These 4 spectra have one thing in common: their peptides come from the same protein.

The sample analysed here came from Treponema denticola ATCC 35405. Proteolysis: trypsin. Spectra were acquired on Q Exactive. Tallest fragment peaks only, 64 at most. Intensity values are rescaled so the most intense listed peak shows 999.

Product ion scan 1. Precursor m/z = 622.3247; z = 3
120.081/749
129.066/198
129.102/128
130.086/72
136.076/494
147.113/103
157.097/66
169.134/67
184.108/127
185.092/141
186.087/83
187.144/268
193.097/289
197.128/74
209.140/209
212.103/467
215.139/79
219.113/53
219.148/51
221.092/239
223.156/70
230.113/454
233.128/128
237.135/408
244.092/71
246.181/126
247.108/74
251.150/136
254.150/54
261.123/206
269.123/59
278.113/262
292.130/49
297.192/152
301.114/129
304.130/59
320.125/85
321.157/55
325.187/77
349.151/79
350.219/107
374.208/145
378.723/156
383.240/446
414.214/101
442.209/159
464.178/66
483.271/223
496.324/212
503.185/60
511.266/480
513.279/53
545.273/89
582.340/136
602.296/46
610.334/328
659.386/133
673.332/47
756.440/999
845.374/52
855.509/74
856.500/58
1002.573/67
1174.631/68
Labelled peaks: 147.113 y1 +K; 246.181 y2 +V; 383.240 y3 +H; 496.324 y4 +L; 659.386 y5 +Y; 756.440 y6 +P; 378.723 y6++; 855.509 y7 +V; 1002.573 y8 +F; 1174.631 y10 +GD; 129.066 b2 +GA; 230.113 b3 +T; 129.102 y1-H2O; 130.086 y1-NH3; 212.103 b3-H2O; 325.187 b4-H2O; 545.273 b6-H2O; 602.296 b7-H2O; 673.332 b8-H2O; 845.374 b10-H2O; 169.134 internal-VP-CO; 186.087 internal-GAG; 187.144 internal-TL-CO; 193.097 internal-GY-CO; 197.128 internal-VP; 209.140 internal-HV-CO; 215.139 internal-TL; 221.092 internal-GY; 223.156 internal-LH-CO; 233.128 internal-PY-CO; 237.135 internal-HV; 244.092 internal-AGD; 251.150 internal-LH; 261.123 internal-PY; 278.113 internal-GYG; 292.130 internal-YGA; 301.114 internal-GAGD; 320.125 internal-GDF; 349.151 internal-GYGA; 350.219 internal-LHV; 374.208 internal-PYL; 414.214 internal-YLH; 511.266 internal-PYLH; 513.279 internal-YLHV; 610.334 internal-PYLHV; 120.081 Imm-F; 136.076 Imm-Y
Candidates, best first:
#1 GATLGYGAGDFVPYLHVK, 99%

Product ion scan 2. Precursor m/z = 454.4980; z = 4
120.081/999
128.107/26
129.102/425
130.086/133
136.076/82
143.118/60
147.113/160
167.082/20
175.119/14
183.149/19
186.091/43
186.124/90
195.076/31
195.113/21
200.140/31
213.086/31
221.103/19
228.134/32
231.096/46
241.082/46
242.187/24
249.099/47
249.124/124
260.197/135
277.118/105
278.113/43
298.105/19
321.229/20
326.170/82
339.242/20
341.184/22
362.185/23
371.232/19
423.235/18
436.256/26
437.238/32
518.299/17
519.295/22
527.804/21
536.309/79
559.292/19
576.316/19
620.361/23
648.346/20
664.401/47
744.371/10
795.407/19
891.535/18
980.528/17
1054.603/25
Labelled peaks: 147.113 y1 +K; 260.197 y2 +I; 536.309 y4 +FE; 664.401 y5 +K; 891.535 y7 +NI; 1054.603 y8 +Y; 527.804 y8++; 620.361 y10++ +GK; 277.118 b2 +FE; 129.102 y1-H2O; 130.086 y1-NH3; 242.187 y2-H2O; 371.232 y3-H2O; 518.299 y4-H2O; 519.295 y8-NH3++; 744.371 b7-NH3; 249.124 a2; 186.124 internal-GK; 200.140 internal-NI-CO; 228.134 internal-NI; 278.113 internal-YN; 120.081 Imm-F; 136.076 Imm-Y
Candidates, best first:
#1 FEEGLGKYNIKFEIK, 99%

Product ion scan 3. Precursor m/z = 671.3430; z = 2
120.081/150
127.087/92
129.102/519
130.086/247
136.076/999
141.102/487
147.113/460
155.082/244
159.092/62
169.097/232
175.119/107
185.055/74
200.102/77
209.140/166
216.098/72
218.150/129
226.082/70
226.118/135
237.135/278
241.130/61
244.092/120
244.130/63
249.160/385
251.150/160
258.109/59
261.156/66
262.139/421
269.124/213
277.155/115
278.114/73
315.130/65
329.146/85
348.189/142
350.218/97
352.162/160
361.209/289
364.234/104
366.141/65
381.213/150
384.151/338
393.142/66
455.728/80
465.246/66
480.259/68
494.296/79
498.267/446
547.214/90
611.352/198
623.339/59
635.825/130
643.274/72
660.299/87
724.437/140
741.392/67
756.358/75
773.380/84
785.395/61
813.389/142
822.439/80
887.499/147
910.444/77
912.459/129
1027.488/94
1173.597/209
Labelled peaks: 147.113 y1 +K; 262.139 y2 +D; 361.209 y3 +V; 498.267 y4 +H; 611.352 y5 +L; 724.437 y6 +L; 887.499 y7 +Y; 1173.597 y10 +GND; 635.825 y11++ +P; 169.097 b2 +AP; 226.118 b3 +G; 129.102 y1-H2O; 130.086 y1-NH3; 244.130 y2-H2O; 480.259 y4-H2O; 141.102 a2; 127.087 internal-PG-CO; 155.082 internal-PG; 209.140 internal-HV-CO; 237.135 internal-HV; 249.160 internal-YL-CO; 251.150 internal-LH; 269.124 internal-PGN; 277.155 internal-YL; 350.218 internal-LHV; 352.162 internal-HVD; 364.234 internal-LLH; 384.151 internal-PGND; 393.142 internal-NDY; 465.246 internal-LHVD; 547.214 internal-PGNDY; 660.299 internal-PGNDYL; 136.076 Imm-Y
Candidates, best first:
#1 APGNDYLLHVDK, 99%

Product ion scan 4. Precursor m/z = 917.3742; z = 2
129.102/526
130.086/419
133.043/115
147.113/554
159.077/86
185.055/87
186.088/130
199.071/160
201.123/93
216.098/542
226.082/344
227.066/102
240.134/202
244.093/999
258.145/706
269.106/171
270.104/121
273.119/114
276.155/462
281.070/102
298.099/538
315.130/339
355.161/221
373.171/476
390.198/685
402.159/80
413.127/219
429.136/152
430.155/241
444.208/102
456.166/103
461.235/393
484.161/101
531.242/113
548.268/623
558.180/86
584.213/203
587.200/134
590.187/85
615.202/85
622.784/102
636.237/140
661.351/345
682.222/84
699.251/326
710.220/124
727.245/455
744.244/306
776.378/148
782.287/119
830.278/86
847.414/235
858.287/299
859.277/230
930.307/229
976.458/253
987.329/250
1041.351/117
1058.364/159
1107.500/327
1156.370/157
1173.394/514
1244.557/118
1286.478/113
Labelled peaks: 147.113 y1 +K; 276.155 y2 +E; 390.198 y3 +N; 461.235 y4 +A; 548.268 y5 +S; 661.351 y6 +I; 776.378 y7 +D; 847.414 y8 +A; 976.458 y9 +E; 1107.500 y10 +M; 1244.557 y11 +H; 622.784 y11++; 244.093 b2 +NE; 315.130 b3 +A; 430.155 b4 +D; 590.187 b5 +C(cam); 727.245 b6 +H; 858.287 b7 +M; 987.329 b8 +E; 1058.364 b9 +A; 1173.394 b10 +D; 587.200 b10++; 1286.478 b11 +I; 129.102 y1-H2O; 130.086 y1-NH3; 258.145 y2-H2O; 373.171 y3-NH3; 444.208 y4-NH3; 531.242 y5-NH3; 226.082 b2-H2O; 227.066 b2-NH3; 298.099 b3-NH3; 413.127 b4-NH3; 710.220 b6-NH3; 1156.370 b10-NH3; 216.098 a2; 402.159 a4; 699.251 a6; 159.077 internal-SA; 186.088 internal-AN; 201.123 internal-IS; 269.106 internal-HM; 273.119 internal-SAN; 429.136 internal-C(cam)HM; 484.161 internal-ADC(cam)H; 558.180 internal-C(cam)HME; 133.043 Imm-C(cam)
Candidates, best first:
#1 NEADC(cam)HMEADISANEK, 99%

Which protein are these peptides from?
Pathogen-specific surface antigen, putative (TDE_1511, Q73MJ7).

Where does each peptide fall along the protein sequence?
NEADCHMEADISANEK (89-104), GATLGYGAGDFVPYLHVK (105-122), FEEGLGKYNIKFEIK (155-169), APGNDYLLHVDK (170-181).

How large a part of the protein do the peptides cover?
Coverage 29% (61/208 residues).